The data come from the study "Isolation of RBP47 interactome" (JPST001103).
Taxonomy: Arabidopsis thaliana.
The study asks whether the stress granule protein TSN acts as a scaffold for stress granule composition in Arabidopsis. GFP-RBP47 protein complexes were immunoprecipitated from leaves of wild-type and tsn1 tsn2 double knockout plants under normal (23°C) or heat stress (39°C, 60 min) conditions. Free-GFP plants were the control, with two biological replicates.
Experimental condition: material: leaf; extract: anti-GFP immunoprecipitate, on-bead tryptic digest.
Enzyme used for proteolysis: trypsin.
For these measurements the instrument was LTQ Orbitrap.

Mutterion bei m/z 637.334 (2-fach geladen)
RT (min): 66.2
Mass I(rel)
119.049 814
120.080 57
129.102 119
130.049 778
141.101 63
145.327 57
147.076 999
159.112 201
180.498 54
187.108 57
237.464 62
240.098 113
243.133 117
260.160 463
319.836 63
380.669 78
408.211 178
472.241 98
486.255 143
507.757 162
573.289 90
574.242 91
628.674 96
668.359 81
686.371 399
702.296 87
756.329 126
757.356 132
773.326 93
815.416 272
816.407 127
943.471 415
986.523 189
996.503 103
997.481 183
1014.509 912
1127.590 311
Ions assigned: y1 (147.08), y2 (260.16), b4 (486.26), b5 (573.29), b6 (686.37), b7 (815.42), b7^2 (408.21), b8 (943.47), b8^2 (472.24), b9 (1014.51), b9^2 (507.76), b10 (1127.59), y1-NH3 (130.05), y2-NH3 (243.13), b6-H2O (668.36), b9-H2O (996.50), b9-NH3 (997.48)
Proposed sequence: KIEDSIEQAIQ 0.99
Calculated mass: 1272.6561 Da
Explained intensity: 68%
Bond coverage: 7 of 10
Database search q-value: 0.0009
Cleavage: one end was not made by the enzyme
Order taken from the database: K1-D4